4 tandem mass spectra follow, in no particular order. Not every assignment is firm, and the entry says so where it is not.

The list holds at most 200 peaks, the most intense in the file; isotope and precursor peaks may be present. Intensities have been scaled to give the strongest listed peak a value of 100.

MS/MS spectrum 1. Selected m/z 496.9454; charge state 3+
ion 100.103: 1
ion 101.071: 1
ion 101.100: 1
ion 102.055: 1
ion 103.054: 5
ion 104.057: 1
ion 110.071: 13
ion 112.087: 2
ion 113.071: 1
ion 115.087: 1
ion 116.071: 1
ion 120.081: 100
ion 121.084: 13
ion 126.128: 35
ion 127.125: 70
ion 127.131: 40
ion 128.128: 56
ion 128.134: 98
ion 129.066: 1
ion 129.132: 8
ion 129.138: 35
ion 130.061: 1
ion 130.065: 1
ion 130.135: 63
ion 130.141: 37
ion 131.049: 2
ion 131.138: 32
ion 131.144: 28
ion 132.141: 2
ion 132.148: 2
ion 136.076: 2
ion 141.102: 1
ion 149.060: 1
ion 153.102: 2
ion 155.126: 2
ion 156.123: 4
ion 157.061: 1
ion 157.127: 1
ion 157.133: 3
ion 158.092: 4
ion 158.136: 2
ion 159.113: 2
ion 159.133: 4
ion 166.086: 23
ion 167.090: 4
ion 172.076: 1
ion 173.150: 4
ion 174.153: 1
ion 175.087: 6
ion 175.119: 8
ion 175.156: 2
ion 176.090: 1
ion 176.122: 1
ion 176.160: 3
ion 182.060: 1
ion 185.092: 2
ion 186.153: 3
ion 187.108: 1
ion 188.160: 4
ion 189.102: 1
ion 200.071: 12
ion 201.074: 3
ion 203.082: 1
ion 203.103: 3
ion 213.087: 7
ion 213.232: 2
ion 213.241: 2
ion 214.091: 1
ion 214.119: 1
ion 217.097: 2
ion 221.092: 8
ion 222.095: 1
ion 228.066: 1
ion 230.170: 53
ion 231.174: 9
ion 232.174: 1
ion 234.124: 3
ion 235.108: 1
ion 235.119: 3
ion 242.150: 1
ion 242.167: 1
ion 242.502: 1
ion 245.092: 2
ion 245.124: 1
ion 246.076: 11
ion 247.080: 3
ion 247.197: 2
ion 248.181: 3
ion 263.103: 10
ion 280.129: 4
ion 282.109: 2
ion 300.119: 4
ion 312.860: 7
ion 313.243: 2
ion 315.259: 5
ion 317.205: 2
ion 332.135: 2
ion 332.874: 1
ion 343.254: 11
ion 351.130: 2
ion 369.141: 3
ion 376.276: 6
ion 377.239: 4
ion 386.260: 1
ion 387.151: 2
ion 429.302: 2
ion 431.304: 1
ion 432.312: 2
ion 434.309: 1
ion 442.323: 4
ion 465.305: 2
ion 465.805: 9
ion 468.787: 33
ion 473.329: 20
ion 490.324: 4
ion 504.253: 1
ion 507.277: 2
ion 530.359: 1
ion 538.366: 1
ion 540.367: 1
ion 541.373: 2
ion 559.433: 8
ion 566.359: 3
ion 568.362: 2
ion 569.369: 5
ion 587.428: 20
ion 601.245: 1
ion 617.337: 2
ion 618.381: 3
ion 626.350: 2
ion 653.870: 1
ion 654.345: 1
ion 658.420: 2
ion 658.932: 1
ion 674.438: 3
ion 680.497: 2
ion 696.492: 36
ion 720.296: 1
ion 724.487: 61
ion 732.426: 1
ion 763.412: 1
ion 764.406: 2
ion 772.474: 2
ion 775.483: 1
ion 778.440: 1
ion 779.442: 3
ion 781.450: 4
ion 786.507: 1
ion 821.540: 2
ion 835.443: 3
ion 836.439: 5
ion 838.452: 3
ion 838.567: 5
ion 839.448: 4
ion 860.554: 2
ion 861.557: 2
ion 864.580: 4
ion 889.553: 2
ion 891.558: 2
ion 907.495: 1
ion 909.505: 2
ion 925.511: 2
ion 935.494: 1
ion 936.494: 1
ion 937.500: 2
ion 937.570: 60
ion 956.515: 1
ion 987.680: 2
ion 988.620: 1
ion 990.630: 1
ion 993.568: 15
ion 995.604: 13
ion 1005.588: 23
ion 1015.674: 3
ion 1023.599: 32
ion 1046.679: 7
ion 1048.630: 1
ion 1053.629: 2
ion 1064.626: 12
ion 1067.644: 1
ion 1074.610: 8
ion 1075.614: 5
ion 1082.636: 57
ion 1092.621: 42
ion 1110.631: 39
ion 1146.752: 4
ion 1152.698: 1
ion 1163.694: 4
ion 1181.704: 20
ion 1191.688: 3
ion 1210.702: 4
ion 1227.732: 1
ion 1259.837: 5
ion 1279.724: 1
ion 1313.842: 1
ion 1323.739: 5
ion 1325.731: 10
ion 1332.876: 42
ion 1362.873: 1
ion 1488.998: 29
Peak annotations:
  166.086 y1
  280.129 y2
  587.428 b1
  724.487 b2
  821.540 b3
  468.787 b4²⁺
  1023.599 b5
  1110.631 b6
  1323.739 b8
  263.103 y2-NH3
  1005.588 b5-H2O
  1092.621 b6-H2O
  1191.688 b7-H2O
  559.433 a1
  696.492 a2
  995.604 a5
  1082.636 a6
  159.113 internal SV-CO
  185.092 internal PD-CO
  187.108 internal SV
  213.087 internal PD
  214.119 internal VN
  235.119 internal HP
  282.109 internal PDS-H2O
  300.119 internal PDS
  387.151 internal PDSS
  110.071 imm H
  120.081 imm F
  230.170 cleaved tag
  126.128 reporter
  127.125 reporter
  127.131 reporter
  128.128 reporter
  128.134 reporter
  129.132 reporter
  129.138 reporter
  130.135 reporter
  130.141 reporter
  131.138 reporter
  131.144 reporter
  121.084 imm F iso1
  132.141 reporter iso1
  132.148 reporter iso1
  167.090 y1 iso1
  214.091 internal PD iso1
  231.174 cleaved tag iso1
  232.174 cleaved tag iso2
Plausible peptides:
1. [TMT6plex]-K[TMT6plex]HPDSSVNF, confident
Mods: a TMT 6/10/11-plex tag on the N-terminus and a TMT 6/10/11-plex tag on K1

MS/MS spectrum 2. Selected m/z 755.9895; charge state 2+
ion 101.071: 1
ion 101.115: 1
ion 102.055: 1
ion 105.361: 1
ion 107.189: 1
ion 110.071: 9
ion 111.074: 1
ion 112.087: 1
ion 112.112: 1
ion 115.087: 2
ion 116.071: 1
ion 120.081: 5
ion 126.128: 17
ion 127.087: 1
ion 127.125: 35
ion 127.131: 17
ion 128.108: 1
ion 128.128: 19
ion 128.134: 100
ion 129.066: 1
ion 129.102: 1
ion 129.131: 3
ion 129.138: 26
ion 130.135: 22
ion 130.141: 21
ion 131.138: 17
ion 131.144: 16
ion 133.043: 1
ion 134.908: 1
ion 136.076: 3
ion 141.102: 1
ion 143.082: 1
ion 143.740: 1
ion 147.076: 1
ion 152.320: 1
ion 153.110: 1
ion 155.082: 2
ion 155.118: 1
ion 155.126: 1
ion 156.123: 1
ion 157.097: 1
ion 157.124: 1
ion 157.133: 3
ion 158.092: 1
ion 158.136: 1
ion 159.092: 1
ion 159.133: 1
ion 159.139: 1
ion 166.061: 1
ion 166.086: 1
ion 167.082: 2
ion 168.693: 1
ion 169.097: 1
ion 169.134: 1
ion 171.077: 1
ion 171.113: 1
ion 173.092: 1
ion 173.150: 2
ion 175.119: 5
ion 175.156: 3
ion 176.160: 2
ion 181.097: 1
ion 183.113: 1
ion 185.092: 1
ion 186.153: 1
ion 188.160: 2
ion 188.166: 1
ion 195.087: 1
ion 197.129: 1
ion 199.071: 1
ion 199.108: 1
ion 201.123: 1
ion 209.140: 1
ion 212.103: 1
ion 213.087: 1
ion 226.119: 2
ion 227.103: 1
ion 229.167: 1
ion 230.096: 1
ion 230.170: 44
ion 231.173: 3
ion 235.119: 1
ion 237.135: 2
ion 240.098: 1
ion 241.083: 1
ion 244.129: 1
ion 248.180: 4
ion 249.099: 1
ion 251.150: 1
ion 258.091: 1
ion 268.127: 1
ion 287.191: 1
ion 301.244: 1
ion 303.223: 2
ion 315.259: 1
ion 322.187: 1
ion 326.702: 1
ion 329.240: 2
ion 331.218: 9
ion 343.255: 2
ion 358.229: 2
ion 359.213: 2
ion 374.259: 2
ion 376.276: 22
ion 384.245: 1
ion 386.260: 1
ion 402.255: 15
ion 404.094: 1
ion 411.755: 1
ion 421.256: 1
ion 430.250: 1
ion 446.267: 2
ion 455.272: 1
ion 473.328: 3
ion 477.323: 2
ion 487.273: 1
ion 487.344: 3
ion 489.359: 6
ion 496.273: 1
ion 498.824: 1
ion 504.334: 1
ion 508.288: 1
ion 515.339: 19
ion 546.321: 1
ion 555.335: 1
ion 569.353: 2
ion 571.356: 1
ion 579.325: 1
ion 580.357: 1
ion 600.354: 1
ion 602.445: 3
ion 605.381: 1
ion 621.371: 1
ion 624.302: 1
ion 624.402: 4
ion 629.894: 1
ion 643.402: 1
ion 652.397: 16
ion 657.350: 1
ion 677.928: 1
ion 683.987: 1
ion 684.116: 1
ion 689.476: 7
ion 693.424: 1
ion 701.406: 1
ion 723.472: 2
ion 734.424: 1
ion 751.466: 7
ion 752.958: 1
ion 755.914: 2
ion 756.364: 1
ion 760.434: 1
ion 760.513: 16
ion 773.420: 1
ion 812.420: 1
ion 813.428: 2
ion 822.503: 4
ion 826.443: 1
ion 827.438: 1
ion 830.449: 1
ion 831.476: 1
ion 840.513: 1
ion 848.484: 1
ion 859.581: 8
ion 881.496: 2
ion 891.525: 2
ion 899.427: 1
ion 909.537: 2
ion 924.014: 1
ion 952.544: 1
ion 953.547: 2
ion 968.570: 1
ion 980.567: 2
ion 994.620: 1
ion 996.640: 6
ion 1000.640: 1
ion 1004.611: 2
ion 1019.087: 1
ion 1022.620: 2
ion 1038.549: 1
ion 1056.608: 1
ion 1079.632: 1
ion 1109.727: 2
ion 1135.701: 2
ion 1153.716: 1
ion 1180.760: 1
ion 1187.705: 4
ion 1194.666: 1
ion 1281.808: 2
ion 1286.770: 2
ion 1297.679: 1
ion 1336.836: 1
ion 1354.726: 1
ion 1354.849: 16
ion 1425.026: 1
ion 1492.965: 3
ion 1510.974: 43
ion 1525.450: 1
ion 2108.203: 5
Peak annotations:
  376.276 y1
  489.359 y2
  602.445 y3
  689.476 y4
  760.513 y5
  859.581 y6
  996.640 y7
  498.824 y7²⁺
  1109.727 y8
  1180.760 y9
  331.218 b1
  402.255 b2
  515.339 b3
  652.397 b4
  751.466 b5
  822.503 b6
  411.755 b6²⁺
  909.537 b7
  455.272 b7²⁺
  1022.620 b8
  1135.701 b9
  384.245 b2-H2O
  891.525 b7-H2O
  446.267 b7-H2O²⁺
  1004.611 b8-H2O
  303.223 a1
  374.259 a2
  487.344 a3
  624.402 a4
  723.472 a5
  994.620 a8
  1510.974 prec
  171.113 internal VA
  183.113 internal SL-H2O
  201.123 internal SL
  209.140 internal HV-CO
  237.135 internal HV
  251.150 internal LH
  322.187 internal ALH
  421.256 internal ALHV
  110.071 imm H
  230.170 cleaved tag
  126.128 reporter
  127.125 reporter
  127.131 reporter
  128.128 reporter
  128.134 reporter
  129.131 reporter
  129.138 reporter
  130.135 reporter
  130.141 reporter
  131.138 reporter
  131.144 reporter
  111.074 imm H iso1
  231.173 cleaved tag iso1
Plausible peptides:
1. [TMT6plex]-TALHVASLIK[TMT6plex], confident
Mods: a TMT 6/10/11-plex tag on the N-terminus and a TMT 6/10/11-plex tag on K10

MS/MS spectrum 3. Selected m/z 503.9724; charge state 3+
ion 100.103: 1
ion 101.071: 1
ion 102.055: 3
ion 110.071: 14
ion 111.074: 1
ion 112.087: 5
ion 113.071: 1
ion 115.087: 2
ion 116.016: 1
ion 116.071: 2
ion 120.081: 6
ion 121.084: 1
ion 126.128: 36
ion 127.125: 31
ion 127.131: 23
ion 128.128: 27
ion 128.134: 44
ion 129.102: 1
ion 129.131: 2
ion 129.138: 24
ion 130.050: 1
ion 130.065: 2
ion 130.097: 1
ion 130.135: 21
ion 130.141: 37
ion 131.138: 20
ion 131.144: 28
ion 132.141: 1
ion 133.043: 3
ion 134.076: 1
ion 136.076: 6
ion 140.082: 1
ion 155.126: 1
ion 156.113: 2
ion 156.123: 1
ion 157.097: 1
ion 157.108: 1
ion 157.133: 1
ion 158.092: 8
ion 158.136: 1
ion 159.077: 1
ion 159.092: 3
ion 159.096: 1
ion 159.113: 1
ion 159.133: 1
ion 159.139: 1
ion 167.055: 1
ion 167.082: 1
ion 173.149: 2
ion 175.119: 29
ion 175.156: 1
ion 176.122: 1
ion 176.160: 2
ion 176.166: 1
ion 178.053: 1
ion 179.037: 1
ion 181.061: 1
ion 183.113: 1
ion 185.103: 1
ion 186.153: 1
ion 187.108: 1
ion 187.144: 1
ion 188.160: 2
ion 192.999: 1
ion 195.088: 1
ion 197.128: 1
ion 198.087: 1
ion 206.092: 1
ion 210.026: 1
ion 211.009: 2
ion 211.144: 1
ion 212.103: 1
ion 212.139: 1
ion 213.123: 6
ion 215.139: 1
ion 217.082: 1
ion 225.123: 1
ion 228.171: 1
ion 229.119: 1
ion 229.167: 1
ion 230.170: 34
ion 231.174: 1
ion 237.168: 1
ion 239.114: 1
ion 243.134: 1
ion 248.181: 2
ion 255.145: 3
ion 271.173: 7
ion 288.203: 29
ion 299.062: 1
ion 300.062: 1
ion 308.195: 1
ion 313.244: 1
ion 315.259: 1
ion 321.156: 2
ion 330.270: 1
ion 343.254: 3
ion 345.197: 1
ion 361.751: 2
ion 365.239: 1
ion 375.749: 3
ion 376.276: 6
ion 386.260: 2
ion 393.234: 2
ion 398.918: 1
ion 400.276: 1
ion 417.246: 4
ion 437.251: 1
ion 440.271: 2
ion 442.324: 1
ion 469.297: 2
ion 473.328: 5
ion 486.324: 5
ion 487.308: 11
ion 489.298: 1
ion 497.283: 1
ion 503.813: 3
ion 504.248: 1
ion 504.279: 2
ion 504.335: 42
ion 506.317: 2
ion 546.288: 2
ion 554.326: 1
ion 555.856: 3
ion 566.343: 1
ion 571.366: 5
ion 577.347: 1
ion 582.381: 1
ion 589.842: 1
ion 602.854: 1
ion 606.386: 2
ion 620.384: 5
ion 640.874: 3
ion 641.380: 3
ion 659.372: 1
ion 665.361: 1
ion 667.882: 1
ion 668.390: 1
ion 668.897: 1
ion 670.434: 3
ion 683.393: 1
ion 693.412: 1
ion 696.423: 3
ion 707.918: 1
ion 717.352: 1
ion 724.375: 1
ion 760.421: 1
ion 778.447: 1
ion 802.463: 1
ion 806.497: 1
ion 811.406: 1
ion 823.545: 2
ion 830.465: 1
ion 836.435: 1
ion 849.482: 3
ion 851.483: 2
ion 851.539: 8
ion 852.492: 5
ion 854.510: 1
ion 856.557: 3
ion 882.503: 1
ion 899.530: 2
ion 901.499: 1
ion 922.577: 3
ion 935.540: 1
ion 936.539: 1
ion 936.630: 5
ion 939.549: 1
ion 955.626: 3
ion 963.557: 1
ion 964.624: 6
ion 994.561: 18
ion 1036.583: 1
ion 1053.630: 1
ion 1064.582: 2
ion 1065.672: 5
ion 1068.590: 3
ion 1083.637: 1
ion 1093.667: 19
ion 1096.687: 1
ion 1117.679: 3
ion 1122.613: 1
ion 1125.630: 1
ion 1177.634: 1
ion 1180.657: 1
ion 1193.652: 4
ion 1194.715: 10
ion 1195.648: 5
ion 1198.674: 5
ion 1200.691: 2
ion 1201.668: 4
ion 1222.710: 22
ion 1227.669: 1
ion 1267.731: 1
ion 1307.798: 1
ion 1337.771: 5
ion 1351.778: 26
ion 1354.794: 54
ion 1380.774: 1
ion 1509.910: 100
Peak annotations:
  175.119 y1
  288.203 y2
  417.246 y3
  546.288 y4
  659.372 y5
  760.421 y6
  1117.679 y7
  393.234 b1
  375.749 b2²⁺
  851.539 b3
  964.624 b4
  1093.667 b5
  1222.710 b6
  157.108 y1-H2O
  158.092 y1-NH3
  602.854 b6-H2O²⁺
  365.239 a1
  823.545 a3
  936.630 a4
  1065.672 a5
  1194.715 a6
  1509.910 prec
  102.055 imm E
  112.087 imm R-NH3
  136.076 imm Y
  230.170 cleaved tag
  126.128 reporter
  127.125 reporter
  127.131 reporter
  128.128 reporter
  128.134 reporter
  129.131 reporter
  129.138 reporter
  130.135 reporter
  130.141 reporter
  131.138 reporter
  131.144 reporter
  132.141 reporter iso1
  176.122 y1 iso1
  231.174 cleaved tag iso1
Plausible peptides:
1. [TMT6plex]-YK[TMT6plex]TIEELR, confident
Mods: a TMT 6/10/11-plex tag on the N-terminus and a TMT 6/10/11-plex tag on K2

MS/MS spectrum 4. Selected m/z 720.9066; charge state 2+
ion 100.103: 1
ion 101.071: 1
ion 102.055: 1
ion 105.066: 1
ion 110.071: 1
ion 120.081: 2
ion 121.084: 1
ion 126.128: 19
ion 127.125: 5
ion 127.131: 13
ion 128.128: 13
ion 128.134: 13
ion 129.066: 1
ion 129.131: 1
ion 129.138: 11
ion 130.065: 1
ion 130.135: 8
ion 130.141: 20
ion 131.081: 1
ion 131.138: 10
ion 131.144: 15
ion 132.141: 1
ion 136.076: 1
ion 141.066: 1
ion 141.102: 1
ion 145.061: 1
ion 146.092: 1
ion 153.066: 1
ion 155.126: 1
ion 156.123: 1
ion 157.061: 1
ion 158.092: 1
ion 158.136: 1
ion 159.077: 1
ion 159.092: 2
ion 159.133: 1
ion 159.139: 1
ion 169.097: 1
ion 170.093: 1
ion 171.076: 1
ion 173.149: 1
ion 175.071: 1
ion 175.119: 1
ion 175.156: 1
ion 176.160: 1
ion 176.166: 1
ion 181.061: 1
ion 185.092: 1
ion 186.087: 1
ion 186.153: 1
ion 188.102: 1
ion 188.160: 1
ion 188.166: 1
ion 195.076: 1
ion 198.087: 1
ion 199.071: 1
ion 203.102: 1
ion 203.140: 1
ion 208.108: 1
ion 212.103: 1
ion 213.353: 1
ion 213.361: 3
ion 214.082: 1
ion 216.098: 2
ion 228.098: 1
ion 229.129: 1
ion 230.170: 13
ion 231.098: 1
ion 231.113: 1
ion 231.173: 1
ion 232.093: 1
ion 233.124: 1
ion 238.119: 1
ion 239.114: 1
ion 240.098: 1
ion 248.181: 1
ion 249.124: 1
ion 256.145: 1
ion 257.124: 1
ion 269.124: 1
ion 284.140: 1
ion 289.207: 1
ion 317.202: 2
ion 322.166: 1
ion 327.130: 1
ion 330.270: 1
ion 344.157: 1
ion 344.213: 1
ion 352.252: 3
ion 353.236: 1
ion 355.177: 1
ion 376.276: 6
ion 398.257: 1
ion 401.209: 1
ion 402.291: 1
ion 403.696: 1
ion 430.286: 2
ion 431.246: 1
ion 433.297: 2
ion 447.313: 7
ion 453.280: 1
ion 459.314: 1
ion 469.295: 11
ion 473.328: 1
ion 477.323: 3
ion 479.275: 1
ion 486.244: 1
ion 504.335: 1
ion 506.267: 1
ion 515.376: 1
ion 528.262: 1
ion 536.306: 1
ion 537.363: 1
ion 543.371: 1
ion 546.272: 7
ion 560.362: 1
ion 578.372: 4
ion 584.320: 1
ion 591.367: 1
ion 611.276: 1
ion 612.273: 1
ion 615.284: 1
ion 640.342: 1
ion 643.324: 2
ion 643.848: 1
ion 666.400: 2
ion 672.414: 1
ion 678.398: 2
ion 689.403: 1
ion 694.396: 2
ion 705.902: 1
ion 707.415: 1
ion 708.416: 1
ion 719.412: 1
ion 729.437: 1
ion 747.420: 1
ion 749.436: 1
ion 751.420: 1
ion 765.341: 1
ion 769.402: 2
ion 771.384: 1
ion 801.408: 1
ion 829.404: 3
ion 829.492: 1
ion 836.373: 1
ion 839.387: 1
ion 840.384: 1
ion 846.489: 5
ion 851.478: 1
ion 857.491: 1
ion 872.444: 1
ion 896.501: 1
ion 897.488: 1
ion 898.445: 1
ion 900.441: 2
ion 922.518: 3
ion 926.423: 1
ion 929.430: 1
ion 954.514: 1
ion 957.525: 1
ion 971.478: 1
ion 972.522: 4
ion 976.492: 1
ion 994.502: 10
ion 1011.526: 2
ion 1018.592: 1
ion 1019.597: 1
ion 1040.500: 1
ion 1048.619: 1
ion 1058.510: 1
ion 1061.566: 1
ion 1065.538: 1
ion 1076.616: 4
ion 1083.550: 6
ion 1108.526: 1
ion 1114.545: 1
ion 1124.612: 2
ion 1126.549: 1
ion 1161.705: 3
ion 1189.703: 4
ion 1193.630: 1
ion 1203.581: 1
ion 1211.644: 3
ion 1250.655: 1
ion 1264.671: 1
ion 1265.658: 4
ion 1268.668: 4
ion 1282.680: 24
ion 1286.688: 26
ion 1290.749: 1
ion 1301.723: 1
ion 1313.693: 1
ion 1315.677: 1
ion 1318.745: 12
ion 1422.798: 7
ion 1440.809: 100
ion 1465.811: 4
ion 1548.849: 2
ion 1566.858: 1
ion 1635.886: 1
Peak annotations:
  376.276 y1
  447.313 y2
  584.320 y3
  769.402 y5
  898.445 y6
  1011.526 y7
  506.267 y7²⁺
  1124.612 y8
  317.202 b1
  430.286 b2
  543.371 b3
  672.414 b4
  729.437 b5
  857.491 b6
  994.502 b7
  1065.538 b8
  976.492 b7-H2O
  289.207 a1
  402.291 a2
  515.376 a3
  829.492 a6
  1440.809 prec
  101.071 imm Q
  102.055 imm E
  230.170 cleaved tag
  126.128 reporter
  127.125 reporter
  127.131 reporter
  128.128 reporter
  128.134 reporter
  129.131 reporter
  129.138 reporter
  130.135 reporter
  130.141 reporter
  131.138 reporter
  131.144 reporter
  132.141 reporter iso1
  231.173 cleaved tag iso1
Plausible peptides:
1. [TMT6plex]-SLLEGQDAK[TMT6plex], carrying a sodium ion in place of a proton (+21.982 Da) at an undetermined site, possible

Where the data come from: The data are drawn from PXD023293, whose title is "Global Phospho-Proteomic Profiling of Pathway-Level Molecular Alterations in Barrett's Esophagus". The sample derives from Homo sapiens. Enzymatic digestion was performed using trypsin. MS instrument: Q Exactive HF-X. Where isotope peaks gave a fragment's charge, it was converted to its singly charged m/z.